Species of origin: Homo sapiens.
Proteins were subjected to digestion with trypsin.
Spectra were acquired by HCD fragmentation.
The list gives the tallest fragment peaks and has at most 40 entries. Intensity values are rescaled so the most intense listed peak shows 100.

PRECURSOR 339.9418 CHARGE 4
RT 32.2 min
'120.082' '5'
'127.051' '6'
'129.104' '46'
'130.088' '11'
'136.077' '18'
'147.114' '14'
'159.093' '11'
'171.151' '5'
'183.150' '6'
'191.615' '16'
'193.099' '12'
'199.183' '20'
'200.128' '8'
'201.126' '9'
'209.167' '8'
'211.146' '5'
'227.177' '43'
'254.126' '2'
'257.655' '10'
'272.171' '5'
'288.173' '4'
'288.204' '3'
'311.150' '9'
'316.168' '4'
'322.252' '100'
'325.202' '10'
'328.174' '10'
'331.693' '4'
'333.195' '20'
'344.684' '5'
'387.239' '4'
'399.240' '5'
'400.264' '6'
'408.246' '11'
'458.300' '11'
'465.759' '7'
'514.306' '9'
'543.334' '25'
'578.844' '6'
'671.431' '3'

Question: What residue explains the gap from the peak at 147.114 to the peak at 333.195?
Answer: Difference 186.081, in line with tryptophan (W) (residue mass 186.079).

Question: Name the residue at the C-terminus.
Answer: K (lysine).

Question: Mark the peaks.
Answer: y_1 +K = 147.114, y_2 +W = 333.195, y_4 +PI = 543.334, y_4 2+ = 272.171, y_5 +K = 671.431, y_7 2+ +GS = 408.246, y_8 2+ +D = 465.759, b_3 +GNR = 328.174, y_1-H2O = 129.104, y_1-NH3 = 130.088, y_2-NH3 = 316.168, y_7-H2O 2+ = 399.240, b_3-NH3 = 311.150, immonium W = 159.093

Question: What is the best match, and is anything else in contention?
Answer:
1. GNRVDGSKPIWK (confidence 0.99)

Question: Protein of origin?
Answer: FMR1-interacting protein NUFIP2 (NUFIP2, Q7Z417), residues 270 to 281.